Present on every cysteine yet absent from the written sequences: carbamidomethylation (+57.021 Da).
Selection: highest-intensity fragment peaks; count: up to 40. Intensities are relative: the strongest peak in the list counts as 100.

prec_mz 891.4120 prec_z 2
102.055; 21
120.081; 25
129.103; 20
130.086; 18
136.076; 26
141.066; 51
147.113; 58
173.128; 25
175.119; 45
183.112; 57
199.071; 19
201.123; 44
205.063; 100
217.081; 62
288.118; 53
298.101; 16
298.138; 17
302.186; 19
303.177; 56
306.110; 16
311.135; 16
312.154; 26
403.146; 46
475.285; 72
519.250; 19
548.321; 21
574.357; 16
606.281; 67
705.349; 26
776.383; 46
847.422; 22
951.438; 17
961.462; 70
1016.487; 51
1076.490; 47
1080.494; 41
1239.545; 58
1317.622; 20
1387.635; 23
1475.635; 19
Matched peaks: y_1+ at 147.11, y_4+ at 475.29, y_5+ at 574.36, y_8+ at 951.44, y_9+ at 1080.49, b_2+ at 201.12, y_1-H2O+ at 129.10, y_1-NH3+ at 130.09, y_9-CH4SO+ at 1016.49, y_12-CH4SO+ at 1317.62, b_2-H2O+ at 183.11, b_3-H2O+ at 312.15, a_2+ at 173.13, internal SEA at 288.12, internal SEAD at 403.15, immonium E at 102.06
Assignment: ISEADSVEDDM[Oxidation]VSQIK
P(correct): 90%
Modifications: oxidation on M11 | Matched intensity: 40% | Bonds covered: 6 of 15 | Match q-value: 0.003 | Protein: SAP domain-containing protein (PHATRDRAFT_43037, B7FQE7) | Residues: 765-780

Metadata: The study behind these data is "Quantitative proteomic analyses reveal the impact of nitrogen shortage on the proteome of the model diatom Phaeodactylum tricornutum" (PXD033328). Source organism: Phaeodactylum tricornutum. The sample: strain: Pt1 CCMP2561; material: cells; time: 7 days. Enzyme used for proteolysis: trypsin. Spectra were recorded on Q Exactive HF using HCD fragmentation.